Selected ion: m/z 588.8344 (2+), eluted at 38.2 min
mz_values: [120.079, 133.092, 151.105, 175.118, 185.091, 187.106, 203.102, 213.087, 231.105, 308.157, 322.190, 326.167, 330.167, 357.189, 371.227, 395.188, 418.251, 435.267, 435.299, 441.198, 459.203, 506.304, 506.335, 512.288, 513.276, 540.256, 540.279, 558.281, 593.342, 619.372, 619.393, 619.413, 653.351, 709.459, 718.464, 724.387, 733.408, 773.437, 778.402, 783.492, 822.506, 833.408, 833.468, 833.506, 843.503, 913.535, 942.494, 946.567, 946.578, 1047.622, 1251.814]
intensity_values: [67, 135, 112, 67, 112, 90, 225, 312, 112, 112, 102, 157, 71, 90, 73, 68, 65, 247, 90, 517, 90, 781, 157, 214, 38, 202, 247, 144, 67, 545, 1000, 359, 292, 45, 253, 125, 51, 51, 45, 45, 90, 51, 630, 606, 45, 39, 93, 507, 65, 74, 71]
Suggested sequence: ETIDVLALFR 0.99
Modified residues: none | Formula: C54H89N13O16 | Monoisotopic mass: 1175.6550 Da | Precursor mass error: -0.7 ppm | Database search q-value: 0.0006
Peak assignments:
120.08 → immonium F
175.12 → y(1)
203.10 → a(2)
213.09 → b(2)-H2O
322.19 → y(2)
326.17 → b(3)-H2O
330.17 → TID internal
418.25 → y(3)-NH3
435.27 → y(3)
441.20 → b(4)-H2O
459.20 → b(4)
506.30 → y(4)
540.26 → b(5)-H2O
558.28 → b(5)
619.39 → y(5)
653.35 → b(6)-H2O
718.46 → y(6)
724.39 → b(7)-H2O
946.57 → y(8)
1047.62 → y(9)

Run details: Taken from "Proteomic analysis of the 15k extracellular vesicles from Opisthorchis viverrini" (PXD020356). Organism of origin: Opisthorchis viverrini. Sample conditions: material: extracellular vesicles pelleting at 15,000 g (microvesicles); extract: EV cargo (luminal) proteins. The protein sample was treated with trypsin for digestion. These spectra were measured on TripleTOF 6600.